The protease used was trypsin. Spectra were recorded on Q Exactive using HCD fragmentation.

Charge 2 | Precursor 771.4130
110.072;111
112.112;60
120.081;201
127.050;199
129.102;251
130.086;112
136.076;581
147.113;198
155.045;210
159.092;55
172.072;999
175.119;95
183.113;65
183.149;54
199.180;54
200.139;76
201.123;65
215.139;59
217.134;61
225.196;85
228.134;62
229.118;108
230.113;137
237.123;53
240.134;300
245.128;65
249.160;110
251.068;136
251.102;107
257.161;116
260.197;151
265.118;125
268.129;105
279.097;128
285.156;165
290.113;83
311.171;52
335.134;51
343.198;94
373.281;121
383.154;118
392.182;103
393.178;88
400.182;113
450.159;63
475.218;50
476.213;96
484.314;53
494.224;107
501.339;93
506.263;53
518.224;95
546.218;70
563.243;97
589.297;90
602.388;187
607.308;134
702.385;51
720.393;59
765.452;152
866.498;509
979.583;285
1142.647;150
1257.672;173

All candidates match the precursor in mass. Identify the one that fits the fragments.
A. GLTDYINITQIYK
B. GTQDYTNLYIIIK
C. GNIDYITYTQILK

Option C: GNIDYITYTQILK.

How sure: high, 99%
Annotation: 129.102 [y1-H2O]; 130.086 [y1-NH3]; 136.076 [Y immonium]; 147.113 [y1]; 155.045 [b2-NH3]; 172.072 [b2]; 200.139 [int NI-CO]; 201.123 [int ID-CO]; 215.139 [int IT]; 228.134 [int NI]; 229.118 [int ID]; 230.113 [int TQ]; 237.123 [int TY-CO]; 251.102 [int DY-CO]; 257.161 [a3]; 260.197 [y2]; 265.118 [int TY]; 268.129 [b3-NH3]; 279.097 [int DY]; 285.156 [b3]; 343.198 [int TQI]; 373.281 [y3]; 383.154 [b4-NH3]; 392.182 [int IDY]; 393.178 [int YTQ]; 400.182 [b4]; 484.314 [y4-NH3]; 494.224 [int TYTQ]; 501.339 [y4]; 506.263 [int YTQI]; 546.218 [b5-NH3]; 563.243 [b5]; 602.388 [y5]; 765.452 [y6]; 866.498 [y7]; 979.583 [y8]; 1142.647 [y9]; 1257.672 [y10]